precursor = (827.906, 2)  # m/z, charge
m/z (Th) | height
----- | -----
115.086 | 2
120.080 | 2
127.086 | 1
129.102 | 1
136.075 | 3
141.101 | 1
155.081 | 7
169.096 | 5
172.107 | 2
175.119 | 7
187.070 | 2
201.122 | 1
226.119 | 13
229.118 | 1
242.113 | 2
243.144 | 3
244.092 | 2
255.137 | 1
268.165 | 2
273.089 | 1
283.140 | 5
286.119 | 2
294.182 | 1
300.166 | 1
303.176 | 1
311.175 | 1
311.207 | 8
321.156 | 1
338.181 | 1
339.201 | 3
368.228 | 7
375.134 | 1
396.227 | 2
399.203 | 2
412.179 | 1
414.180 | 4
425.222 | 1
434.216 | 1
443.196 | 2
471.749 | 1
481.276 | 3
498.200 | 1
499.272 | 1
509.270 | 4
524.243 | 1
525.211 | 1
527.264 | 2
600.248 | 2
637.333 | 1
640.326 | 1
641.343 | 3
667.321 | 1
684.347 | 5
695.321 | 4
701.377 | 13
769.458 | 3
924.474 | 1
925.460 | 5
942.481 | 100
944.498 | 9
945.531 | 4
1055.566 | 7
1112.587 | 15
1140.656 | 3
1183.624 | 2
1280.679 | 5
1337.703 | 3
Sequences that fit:
#1 GEMGPAGIP[Oxidation]GAPGLMGAR (prob. 0.98)
Mods: oxidation on P9; Molecular formula: C69H115N21O22S2; Theoretical neutral mass: 1653.7967 Da; Share of listed intensity explained: 72%; Bond coverage: 11 of 17; Protein's organism: Homo sapiens; Observed mass: 1653.797 Da
What each peak is: 127.086 (int. GP-CO) | 141.101 (int. PA-CO) | 155.081 (int. GP) | 169.096 (int. PA) | 175.119 (y1) | 187.070 (b2) | 226.119 (int. GPA) | 242.113 (int. P[Oxidation]GA) | 268.165 (int. PGL) | 283.140 (int. GPAG) | 303.176 (y3) | 339.201 (int. PAGI) | 375.134 (b4) | 399.203 (int. PGLM) | 434.216 (y4) | 471.749 (y10²⁺) | 509.270 (int. PAGIP[Oxidation]G) | 525.211 (b6-H2O) | 527.264 (int. PGLMGA) | 600.248 (b7) | 684.347 (y7-NH3) | 695.321 (b8-H2O) | 701.377 (y7) | 925.460 (y10-NH3) | 942.481 (y10) | 1055.566 (y11) | 1112.587 (y12) | 1183.624 (y13) | 1280.679 (y14) | 1337.703 (y15)

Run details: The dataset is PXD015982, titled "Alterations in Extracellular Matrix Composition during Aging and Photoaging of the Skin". organism=Homo sapiens. The sample: material: skin, hip. The protease used was trypsin. The peptides were measured on LTQ Orbitrap Velos.